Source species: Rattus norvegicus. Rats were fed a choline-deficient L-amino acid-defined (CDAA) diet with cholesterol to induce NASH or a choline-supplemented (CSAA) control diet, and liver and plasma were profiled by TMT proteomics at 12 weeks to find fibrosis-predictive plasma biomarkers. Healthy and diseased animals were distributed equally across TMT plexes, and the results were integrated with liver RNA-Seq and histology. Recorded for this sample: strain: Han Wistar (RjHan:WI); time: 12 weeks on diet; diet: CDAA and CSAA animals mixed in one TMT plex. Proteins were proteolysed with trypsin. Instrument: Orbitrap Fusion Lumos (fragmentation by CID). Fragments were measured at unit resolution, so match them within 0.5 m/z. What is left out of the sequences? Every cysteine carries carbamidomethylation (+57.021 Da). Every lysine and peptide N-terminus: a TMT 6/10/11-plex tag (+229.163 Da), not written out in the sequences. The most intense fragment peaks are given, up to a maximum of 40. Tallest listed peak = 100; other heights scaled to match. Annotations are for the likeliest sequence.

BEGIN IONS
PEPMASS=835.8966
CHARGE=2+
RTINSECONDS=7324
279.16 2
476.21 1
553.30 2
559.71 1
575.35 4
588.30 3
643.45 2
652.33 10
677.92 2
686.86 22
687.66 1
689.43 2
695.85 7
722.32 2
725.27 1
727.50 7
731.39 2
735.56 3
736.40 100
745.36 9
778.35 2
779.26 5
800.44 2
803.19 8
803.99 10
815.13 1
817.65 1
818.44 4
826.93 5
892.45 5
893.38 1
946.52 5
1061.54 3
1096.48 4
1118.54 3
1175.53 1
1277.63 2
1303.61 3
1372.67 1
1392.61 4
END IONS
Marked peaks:
y5	553.30
y11	1096.48
b3 +M[+15.9949]VV	575.35
b4 +N	689.43
b5 +E	818.44
b7 +GA	946.52
b8 +D	1061.54
b9 +G	1118.54
b10 +G	1175.53
b11 +Q	1303.61
y8-H2O	778.35
y8-NH3	779.26
y13-NH3	1277.63
b5-H2O	800.44
b12-H2O	1372.67
prec-H2O^2	826.93
Plausible peptides: {"M[+15.9949]VVNEGADGGQSVY": "good, 90%"}
Modified residues: oxidation on M1; Molecular formula: C67[13C]4H112N17[15N]O26S; Calculated monoisotopic mass: 1669.7820 Da; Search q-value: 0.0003; Protein's organism: Rattus norvegicus; Observed mass: 1669.779 Da; Cleavage: one end was not made by the enzyme; Stretches of unproven order: M1-V3, G6-A7, S12-Y14